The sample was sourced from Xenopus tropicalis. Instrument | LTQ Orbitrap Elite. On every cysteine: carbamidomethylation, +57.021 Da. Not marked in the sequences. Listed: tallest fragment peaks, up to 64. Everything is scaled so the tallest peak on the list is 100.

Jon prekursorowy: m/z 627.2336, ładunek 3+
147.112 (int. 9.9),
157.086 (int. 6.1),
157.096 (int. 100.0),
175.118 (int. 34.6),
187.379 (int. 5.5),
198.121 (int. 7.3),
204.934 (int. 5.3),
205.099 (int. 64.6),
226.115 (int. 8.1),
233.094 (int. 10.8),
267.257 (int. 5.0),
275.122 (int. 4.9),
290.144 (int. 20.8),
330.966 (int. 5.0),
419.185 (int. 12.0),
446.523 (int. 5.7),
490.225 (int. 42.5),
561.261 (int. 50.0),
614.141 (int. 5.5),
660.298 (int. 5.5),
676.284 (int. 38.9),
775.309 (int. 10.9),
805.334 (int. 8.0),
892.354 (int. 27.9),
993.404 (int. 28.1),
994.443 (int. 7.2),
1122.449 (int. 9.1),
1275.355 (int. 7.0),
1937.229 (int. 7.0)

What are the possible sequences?
TMDDS(ph)KETSEDAAEDR [95%]

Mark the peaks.
175.118 (y1), 205.099 (a2), 233.094 (b2), 290.144 (y2), 419.185 (y3), 490.225 (y4), 561.261 (y5), 676.284 (y6), 775.309 (y14-98^2+), 805.334 (y7), 892.354 (y8), 993.404 (y9), 1122.449 (y10)

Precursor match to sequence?
That is an error of -2.0 ppm, since the calculated m/z is 627.2348.